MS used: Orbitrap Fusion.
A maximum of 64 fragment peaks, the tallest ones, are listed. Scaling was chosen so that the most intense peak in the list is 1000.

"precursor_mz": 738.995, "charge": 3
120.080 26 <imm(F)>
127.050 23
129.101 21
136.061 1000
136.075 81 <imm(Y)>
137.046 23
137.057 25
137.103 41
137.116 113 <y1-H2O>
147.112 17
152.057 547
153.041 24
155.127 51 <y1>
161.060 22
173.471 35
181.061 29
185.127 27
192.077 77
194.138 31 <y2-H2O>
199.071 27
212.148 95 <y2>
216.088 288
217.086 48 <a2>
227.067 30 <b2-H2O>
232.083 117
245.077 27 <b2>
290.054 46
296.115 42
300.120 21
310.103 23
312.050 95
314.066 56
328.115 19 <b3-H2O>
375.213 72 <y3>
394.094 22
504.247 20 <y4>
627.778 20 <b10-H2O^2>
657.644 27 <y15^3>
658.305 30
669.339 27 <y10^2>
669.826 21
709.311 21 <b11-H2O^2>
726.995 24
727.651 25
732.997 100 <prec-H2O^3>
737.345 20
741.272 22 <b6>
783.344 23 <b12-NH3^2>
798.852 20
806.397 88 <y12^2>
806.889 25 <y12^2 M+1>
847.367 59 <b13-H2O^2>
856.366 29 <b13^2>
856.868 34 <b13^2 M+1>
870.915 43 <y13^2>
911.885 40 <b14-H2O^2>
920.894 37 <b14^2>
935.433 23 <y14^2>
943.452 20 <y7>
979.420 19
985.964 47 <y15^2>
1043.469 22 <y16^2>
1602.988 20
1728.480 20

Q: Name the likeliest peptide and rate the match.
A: EDTEEHHLR(+10)DYFEEYGK(+8) (confidence 99%)